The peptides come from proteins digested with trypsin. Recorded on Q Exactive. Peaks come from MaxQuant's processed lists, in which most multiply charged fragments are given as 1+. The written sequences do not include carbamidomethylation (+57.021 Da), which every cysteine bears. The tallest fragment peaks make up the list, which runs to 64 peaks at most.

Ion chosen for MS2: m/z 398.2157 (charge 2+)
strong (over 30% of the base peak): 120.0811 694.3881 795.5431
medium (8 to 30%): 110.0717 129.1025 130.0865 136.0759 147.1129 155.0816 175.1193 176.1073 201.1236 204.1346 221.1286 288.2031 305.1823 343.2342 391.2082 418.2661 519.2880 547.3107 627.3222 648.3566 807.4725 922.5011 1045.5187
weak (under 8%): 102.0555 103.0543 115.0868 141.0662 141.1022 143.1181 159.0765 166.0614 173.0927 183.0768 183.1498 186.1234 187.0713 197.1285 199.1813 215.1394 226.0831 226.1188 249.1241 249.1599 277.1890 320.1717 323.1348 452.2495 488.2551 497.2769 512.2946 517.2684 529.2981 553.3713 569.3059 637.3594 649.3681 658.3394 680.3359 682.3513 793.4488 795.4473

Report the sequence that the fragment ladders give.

A neutral mass of 794.417 Da follows from the precursor at m/z 398.2157 with charge 2+.

Take water plus a proton (19.018) as the start and read the y series from the C-terminus:
y1 147.1129: +128.0951 = K
y2 204.1346: +57.0217 = G
y3 305.1823: +101.0477 = T
y4 418.2661: +113.0838 = L/I
y5 547.3107: +129.0446 = E
y6 648.3566: +101.0459 = T
Last y ion to MH+: 147.07 = F

Record: peptide FTELTGK, matched; mass 794.417 Da, calculated. The steps do not tell L from I, so the letters chosen there are not shown by the ladders.

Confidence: 99%
Annotation: 147.1129 [y1] | 204.1346 [y2] | 305.1823 [y3] | 418.2661 [y4] | 547.3107 [y5] | 648.3566 [y6] | 249.1241 [b2] | 129.1025 [y1-H2O] | 130.0865 [y1-NH3] | 186.1234 [y2-H2O] | 201.1236 [y4-NH3²⁺] | 529.2981 [y5-H2O] | 221.1286 [a2] | 102.0555 [imm. E] | 120.0811 [imm. F]